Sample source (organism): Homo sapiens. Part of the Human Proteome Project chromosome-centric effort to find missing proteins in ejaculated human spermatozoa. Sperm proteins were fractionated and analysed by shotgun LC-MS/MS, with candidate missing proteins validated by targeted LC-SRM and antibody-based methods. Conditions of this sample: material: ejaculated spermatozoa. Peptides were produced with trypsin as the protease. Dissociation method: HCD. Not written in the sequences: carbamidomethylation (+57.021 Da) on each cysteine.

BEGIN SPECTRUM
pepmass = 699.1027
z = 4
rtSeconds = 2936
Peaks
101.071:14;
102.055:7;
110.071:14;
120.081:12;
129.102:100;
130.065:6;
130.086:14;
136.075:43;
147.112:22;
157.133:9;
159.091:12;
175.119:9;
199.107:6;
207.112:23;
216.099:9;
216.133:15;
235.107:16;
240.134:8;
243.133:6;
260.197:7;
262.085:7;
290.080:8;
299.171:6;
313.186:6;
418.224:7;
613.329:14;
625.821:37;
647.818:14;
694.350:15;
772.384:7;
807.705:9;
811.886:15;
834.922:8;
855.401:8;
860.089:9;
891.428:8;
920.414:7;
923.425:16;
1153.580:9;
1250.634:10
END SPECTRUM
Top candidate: SKAAFHDWELKTEPPSTNHEDILK
Probability: 90%
Molecular formula: C125H189N33O40; Monoisotopic mass: 2792.3770 Da; Precursor mass error: +1.7 ppm; Share of listed intensity explained: 50%; Protein match: Fibrous sheath-interacting protein 2 (FSIP2, Q5CZC0); Location: 1059-1082; Species: Homo sapiens; Neutral mass: 2792.382 Da
Annotation: y1-H2O 129.102; y11++ 625.821; y1 147.112; b2 216.133; y1-NH3 130.086; immonium H 110.071; immonium F 120.081; immonium W 159.091; y11 1250.634; y10 1153.580; b21+++ 807.705; y22+++ 860.089; immonium E 102.055; b13++ 772.384; y2 260.197; b2-NH3 199.107